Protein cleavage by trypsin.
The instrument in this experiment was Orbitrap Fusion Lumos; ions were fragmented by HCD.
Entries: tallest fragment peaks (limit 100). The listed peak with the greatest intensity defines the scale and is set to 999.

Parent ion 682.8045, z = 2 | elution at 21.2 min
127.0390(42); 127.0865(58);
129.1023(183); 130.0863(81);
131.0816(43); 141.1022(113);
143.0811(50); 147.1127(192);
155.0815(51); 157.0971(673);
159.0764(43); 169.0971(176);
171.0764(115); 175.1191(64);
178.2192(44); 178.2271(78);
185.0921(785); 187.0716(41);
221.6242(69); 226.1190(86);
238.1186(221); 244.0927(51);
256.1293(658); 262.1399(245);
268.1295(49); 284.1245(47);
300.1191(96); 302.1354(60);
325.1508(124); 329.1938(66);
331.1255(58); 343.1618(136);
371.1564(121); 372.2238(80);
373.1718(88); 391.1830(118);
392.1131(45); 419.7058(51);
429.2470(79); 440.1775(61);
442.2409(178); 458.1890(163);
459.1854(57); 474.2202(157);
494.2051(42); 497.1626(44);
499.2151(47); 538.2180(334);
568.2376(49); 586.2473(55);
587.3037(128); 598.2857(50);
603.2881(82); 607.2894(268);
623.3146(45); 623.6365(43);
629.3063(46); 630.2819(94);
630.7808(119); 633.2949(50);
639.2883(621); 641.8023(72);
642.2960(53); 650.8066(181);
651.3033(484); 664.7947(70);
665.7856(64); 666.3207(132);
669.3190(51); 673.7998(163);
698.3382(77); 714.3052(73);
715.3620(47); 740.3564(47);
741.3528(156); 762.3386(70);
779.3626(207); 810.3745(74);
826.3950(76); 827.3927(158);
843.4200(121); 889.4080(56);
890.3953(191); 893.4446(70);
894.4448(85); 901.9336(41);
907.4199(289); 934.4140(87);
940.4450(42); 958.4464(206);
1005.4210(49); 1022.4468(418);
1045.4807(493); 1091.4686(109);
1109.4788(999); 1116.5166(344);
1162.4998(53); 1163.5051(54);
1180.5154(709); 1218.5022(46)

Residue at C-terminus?
Lysine (K).

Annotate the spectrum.
- y_1 +K, 147.1127
- y_2 +D, 262.1399
- y_3 +E, 391.1830
- y_4 +M[Oxidation], 538.2180
- y_5 +L, 651.3033
- y_6 +Q, 779.3626
- y_7 +Q, 907.4199
- y_8 +D, 1022.4468
- y_9 +S, 1109.4788
- y_10 +A, 1180.5154
- y_11++ +P, 639.2883
- b_2 +SP, 185.0921
- b_3 +A, 256.1293
- b_4 +S, 343.1618
- b_5 +D, 458.1890
- b_6 +Q, 586.2473
- b_7 +Q, 714.3052
- b_8 +L, 827.3927
- b_11 +M[Oxidation]ED, 1218.5022
- y_1-H2O, 129.1023
- y_1-NH3, 130.0863
- y_3-H2O, 373.1718
- y_4-CH4SO, 474.2202
- y_5-CH4SO, 587.3037
- y_5-H2O, 633.2949
- y_6-CH4SO, 715.3620
- y_6-NH3, 762.3386
- y_7-CH4SO, 843.4200
- y_7-H2O, 889.4080
- y_7-NH3, 890.3953
- y_8-CH4SO, 958.4464
- y_8-NH3, 1005.4210
- y_9-CH4SO, 1045.4807
- y_9-H2O, 1091.4686
- y_10-CH4SO, 1116.5166
- y_10-H2O, 1162.4998
- y_11-CH4SO++, 607.2894
- y_11-H2O++, 630.2819
- y_11-NH3++, 630.7808
- b_3-H2O, 238.1186
- b_4-H2O, 325.1508
- b_5-H2O, 440.1775
- b_6-H2O, 568.2376
- a_2, 157.0971
- precursor-CH4SO++, 650.8066
- precursor-H2O++, 673.7998
- int AS-CO, 131.0816
- int PA-CO, 141.1022
- int AS, 159.0764
- int PA, 169.0971
- int DQ, 244.0927
- int SDQ, 331.1255
- int PASD, 371.1564
- int M[Oxidation]ED, 392.1131
- int SDQQ, 459.1854
- int PASDQ, 499.2151
- y_10-H2O M+1, 1163.5051

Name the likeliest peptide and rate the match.
SPASDQQLM[Oxidation]EDK (99%)

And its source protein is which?
All-trans-retinol dehydrogenase [NAD(+)] ADH4 (ADH4, P08319), residues 121 to 132.

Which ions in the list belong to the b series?
b2, b3, b4, b5, b6, b7, b8 and b11.

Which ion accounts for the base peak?
You are looking at y_9 at m/z 1109.4788, which corresponds to the last 9 residues (SDQQLMEDK), charge 1+.

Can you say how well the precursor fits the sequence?
m/z (calc) = 682.8036; error = +1.4 ppm.